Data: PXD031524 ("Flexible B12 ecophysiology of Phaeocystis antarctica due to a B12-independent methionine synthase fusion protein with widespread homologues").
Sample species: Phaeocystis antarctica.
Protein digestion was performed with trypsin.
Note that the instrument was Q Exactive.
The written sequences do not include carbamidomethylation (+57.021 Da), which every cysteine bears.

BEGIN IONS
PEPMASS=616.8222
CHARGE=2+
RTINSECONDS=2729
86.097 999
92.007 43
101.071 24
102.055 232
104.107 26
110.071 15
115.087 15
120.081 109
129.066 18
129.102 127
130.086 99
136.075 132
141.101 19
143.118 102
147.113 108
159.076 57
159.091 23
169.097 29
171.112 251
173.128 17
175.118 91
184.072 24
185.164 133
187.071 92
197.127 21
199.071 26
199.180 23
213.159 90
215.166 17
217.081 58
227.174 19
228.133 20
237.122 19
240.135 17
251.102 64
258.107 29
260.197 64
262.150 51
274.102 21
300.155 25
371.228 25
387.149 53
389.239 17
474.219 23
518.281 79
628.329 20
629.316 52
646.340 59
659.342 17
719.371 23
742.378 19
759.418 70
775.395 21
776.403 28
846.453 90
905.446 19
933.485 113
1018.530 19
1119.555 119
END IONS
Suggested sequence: LGESSLQEELK
Probability correct: 0.99
Modifications: none | Calculated mass: 1231.6296 Da | Intensity explained: 72% | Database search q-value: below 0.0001 | Measured neutral mass: 1231.630 Da | Residues the ladder does not order: none
Labelled peaks: 86.097 -> immonium L/I | 101.071 -> immonium Q | 102.055 -> immonium E | 129.102 -> y1-H2O | 130.086 -> y1-NH3 | 143.118 -> a2 | 147.113 -> y1 | 159.076 -> internal GE-CO | 171.112 -> b2 | 187.071 -> internal GE | 199.071 -> internal ES-H2O | 217.081 -> internal ES | 258.107 -> internal QE | 260.197 -> y2 | 274.102 -> internal GES | 300.155 -> b3 | 371.228 -> y3-H2O | 387.149 -> internal QEE | 389.239 -> y3 | 474.219 -> b5 | 518.281 -> y4 | 628.329 -> y5-H2O | 629.316 -> y5-NH3 | 646.340 -> y5 | 759.418 -> y6 | 846.453 -> y7 | 933.485 -> y8 | 1119.555 -> y10